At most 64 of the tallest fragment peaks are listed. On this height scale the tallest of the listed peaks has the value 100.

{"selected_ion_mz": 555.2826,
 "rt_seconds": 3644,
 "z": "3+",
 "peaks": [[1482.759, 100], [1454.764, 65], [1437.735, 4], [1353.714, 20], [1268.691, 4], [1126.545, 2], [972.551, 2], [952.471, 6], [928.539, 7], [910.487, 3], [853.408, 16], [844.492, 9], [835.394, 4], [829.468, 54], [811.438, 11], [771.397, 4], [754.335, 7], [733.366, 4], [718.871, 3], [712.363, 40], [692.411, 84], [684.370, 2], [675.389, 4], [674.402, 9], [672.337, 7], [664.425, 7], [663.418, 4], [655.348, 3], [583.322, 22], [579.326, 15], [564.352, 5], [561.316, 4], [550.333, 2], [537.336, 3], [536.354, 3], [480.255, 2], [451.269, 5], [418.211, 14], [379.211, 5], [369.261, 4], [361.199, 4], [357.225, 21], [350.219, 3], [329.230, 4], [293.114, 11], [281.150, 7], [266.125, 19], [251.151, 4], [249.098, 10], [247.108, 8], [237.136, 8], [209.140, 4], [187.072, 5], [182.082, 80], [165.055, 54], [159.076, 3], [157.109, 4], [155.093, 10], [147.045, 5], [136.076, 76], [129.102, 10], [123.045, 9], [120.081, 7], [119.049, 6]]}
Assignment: RSLPEEVVRETGEY
P(correct): 0.99
PTMs: none; Molecular formula: C71H114N20O26; Monoisotopic mass: 1662.8213 Da; Precursor error: +2.8 ppm; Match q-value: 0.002; Source protein: E3 ubiquitin-protein ligase BRE1B (RNF40, O75150); Protein positions: 375-388; Protein's organism: Homo sapiens; Neutral mass: 1662.826 Da; Order taken from the database: R1-L3, P4-E5, R9-G12
Fragment assignments: 136.08: Imm-Y, 159.08: TG internal, 182.08: y1+, 187.07: GE internal, 293.11: y2-H2O+, 329.23: a3+, 357.23: b3+, 583.32: b5+, 684.37: a6+, 712.36: b6+, 733.37: b13-NH3++, 754.34: y6+, 811.44: b7+, 835.39: y7-H2O+, 853.41: y7+, 952.47: y8+, 1353.71: b12+, 1454.76: a13+, 1482.76: b13+
Likely co-fragmented peptide: HQITVLHVY (2+), giving 266.13: b2+, 281.15: y2+, 379.21: b3+, 418.21: y3+, 480.26: b4+, 579.33: b5+, 692.41: b6+, 829.47: b7+, 844.49: y7+, 928.54: b8+, 972.55: y8+

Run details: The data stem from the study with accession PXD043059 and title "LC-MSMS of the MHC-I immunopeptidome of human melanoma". In terms of species, the sample is from Homo sapiens. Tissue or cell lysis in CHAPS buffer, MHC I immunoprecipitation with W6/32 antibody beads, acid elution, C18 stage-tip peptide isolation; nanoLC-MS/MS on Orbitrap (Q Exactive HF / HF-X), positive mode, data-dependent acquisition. Sample details: extract: MHC class I immunoprecipitated peptides. No protease was used to prepare these peptides.